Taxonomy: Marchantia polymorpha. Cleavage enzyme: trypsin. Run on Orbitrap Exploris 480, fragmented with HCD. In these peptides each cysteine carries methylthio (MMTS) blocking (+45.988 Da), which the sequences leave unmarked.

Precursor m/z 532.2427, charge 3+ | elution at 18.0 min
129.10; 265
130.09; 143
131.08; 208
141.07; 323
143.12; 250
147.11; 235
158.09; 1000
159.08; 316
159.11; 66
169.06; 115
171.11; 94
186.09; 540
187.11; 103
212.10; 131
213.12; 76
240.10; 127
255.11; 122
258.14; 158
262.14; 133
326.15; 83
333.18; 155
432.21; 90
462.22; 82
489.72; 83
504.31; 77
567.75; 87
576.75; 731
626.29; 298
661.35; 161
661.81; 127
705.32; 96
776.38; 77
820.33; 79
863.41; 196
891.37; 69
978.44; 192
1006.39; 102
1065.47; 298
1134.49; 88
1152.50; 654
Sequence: NASAVSSDSDKAEADK, 0.99
Calculated mass: 1593.7118 Da
Explained intensity: 92%
Backbone bonds with an ion: 13 of 15
Source protein: Clu domain-containing protein (Mp_6g08800, A0AAF6BQ08)
Protein's organism: Marchantia polymorpha
Observed mass: 1593.706 Da
Residues whose order the peaks leave open: N1-A2, K11-A12
What each peak is: 158.09 (a2); 576.75 (y11++); 1152.50 (y11); 186.09 (b2); 141.07 (int. AS-H2O); 159.08 (int. AS); 626.29 (y12++); 1065.47 (y10); 129.10 (y1-H2O); 143.12 (int. AV-CO); 147.11 (y1); 131.08 (int. AS-CO); 863.41 (y8); 978.44 (y9); 661.35 (y6); 258.14 (int. SAV); 333.18 (y3); 130.09 (y1-NH3); 262.14 (y2); 661.81 (y13++); 255.11 (b3-H2O); 169.06 (b2-NH3); 187.11 (int. VS); 705.32 (y14++); 171.11 (int. AV); 432.21 (y8++); 1134.49 (y11-H2O); 567.75 (y11-H2O++); 326.15 (b4-H2O); 489.72 (y9++); 462.22 (y4); 776.38 (y7); 159.11 (int. VS-CO)